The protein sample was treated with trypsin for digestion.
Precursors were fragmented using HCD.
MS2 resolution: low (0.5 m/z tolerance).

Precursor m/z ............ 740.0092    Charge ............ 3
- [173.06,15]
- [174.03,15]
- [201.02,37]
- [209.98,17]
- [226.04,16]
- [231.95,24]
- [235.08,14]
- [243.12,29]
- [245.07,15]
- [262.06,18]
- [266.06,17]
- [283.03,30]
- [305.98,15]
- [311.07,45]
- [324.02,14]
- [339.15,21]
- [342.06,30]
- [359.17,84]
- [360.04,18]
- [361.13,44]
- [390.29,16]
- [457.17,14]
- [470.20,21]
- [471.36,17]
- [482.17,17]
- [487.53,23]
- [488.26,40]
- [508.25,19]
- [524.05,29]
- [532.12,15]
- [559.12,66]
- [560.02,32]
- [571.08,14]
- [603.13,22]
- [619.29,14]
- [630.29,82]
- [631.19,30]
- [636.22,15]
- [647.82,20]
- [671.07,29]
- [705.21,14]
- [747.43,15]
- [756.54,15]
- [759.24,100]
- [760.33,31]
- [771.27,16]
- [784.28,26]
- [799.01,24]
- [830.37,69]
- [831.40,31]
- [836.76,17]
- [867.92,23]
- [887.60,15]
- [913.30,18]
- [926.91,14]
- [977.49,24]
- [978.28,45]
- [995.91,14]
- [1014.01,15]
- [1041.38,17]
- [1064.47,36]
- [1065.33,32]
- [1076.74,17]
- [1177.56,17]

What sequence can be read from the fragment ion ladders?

A neutral mass of 2217.006 Da follows from the precursor at m/z 740.0092 with charge 3+.

y ladder from the C-terminus, baseline water + proton = 19.018:
y2 262.06: +243.04 = possibly D + K/Q, or E + N, or G + W, or R + S
y3 359.17: +97.11 = P
y4 488.26: +129.09 = E
y5 559.12: +70.86 = A
y6 630.29: +71.17 = A
y7 759.24: +128.95 = E
y8 830.37: +71.13 = A
y9 977.49: +147.12 = F
y10 1064.47: +86.98 = S
y11 1177.56: +113.09 = L/I
From: last y ion; to: whole peptide (MH+); difference: 1040.45 = an unassigned stretch

The b ions, taken from the N-terminus, build up from a proton (1.007):
b2 311.07: +310.06 = possibly F + Y, or M(+15.99) + Y
b ion 671.07: +360.00 = an unassigned stretch
b ion 784.28: +113.21 = L/I
b ion 913.30: +129.02 = E
b ion 1041.38: +128.08 = K/Q

The steps fix {310.06}{360.00}LE(K/Q)LSFAEAAEP{243.04}, where a mass stands for residues that they leave open. I and L are not distinguished.

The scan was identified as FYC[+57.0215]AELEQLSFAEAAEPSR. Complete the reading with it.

The gap of 310.06 is FY, calculated 310.132.
The gap of 360.00 is C[+57.0215]AE, calculated 360.110.
The gap of 243.04 is SR, calculated 243.133.
The whole peptide comes to 2217.005 Da, against 2217.006 measured.

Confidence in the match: secure
Fragment assignments:
  262.06 y2
  359.17 y3
  488.26 y4
  559.12 y5
  630.29 y6
  759.24 y7
  830.37 y8
  977.49 y9
  1064.47 y10
  1177.56 y11
  311.07 b2
  671.07 b5
  784.28 b6
  913.30 b7
  1041.38 b8
  470.20 y4-18
  283.03 a2
  245.07 y2-17 or y4^2
  360.04 y3 iso1
  560.02 y5 iso1
  631.19 y6 iso1
  760.33 y7 iso1
  831.40 y8 iso1